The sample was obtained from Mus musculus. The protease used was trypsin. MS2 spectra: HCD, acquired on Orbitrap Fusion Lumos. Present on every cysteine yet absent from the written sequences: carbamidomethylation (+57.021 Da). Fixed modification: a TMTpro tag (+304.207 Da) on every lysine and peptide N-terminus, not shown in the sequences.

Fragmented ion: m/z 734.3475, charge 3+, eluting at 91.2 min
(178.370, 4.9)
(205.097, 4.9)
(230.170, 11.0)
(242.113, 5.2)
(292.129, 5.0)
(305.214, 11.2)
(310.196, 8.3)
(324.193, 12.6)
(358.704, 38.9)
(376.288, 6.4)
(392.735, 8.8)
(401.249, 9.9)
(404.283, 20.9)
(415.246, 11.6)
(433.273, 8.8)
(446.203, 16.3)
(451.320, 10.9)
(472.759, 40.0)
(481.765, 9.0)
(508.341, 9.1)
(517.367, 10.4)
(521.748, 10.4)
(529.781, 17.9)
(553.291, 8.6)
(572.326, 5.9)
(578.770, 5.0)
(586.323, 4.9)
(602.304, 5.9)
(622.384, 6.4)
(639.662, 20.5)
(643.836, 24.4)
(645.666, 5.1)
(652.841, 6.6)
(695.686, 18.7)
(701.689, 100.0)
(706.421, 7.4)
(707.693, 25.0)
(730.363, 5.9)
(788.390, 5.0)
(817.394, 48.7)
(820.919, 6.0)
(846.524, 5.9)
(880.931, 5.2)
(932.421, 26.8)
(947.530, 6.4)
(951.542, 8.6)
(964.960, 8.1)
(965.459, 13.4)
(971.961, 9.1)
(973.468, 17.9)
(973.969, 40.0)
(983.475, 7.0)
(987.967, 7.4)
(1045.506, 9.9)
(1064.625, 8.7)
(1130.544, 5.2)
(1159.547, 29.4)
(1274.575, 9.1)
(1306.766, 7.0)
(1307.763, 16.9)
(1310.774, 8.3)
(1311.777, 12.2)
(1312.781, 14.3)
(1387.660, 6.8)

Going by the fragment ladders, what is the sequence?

Precursor m/z = 734.3475, charge = 3+, neutral mass = 2200.021 Da.

The y series is read from the C-terminus and starts from water plus a proton (19.018):
y1 205.097: +186.079 = W
y2 292.129: +87.032 = S
y4 446.203: +154.074 = a gap that fits G + P (order open)
y5 602.304: +156.101 = R
y6 730.363: +128.059 = Q
y7 817.394: +87.031 = S
y8 932.421: +115.027 = D
y9 1045.506: +113.085 = L/I
y10 1159.547: +114.041 = N
y11 1274.575: +115.028 = D
y12 1387.660: +113.085 = L/I
From the final y ion to the whole peptide (MH+): 813.37 = a stretch of undetermined residues

Reading, N- to C-terminus: <813.37>LDNLDSQR<154.074>SW (unresolved stretches are given as masses). L stands for leucine or isoleucine, which have the same mass.

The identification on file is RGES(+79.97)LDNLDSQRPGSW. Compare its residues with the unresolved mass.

(+304.21)-RGES(+79.97) accounts for the 813.37 gap (calc. 813.371).
PG accounts for the 154.074 gap (calc. 154.074).
The whole peptide comes to 2200.023 Da, against 2200.021 measured.

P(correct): 99%
Labelled peaks:
* 205.097 = y1
* 242.113 = int PGS
* 292.129 = y2
* 305.214 = whole tag
* 324.193 = b3++
* 358.704 = b4-H3PO4++
* 415.246 = b5-H3PO4++
* 446.203 = y4
* 472.759 = b6-H3PO4++
* 521.748 = b6++
* 529.781 = b7-H3PO4++
* 578.770 = b7++
* 586.323 = b8-H3PO4++
* 602.304 = y5
* 643.836 = b9-H3PO4++
* 701.689 = prec-H3PO4+++
* 730.363 = y6
* 817.394 = y7
* 932.421 = y8
* 1045.506 = y9
* 1159.547 = y10
* 1274.575 = y11
* 1387.660 = y12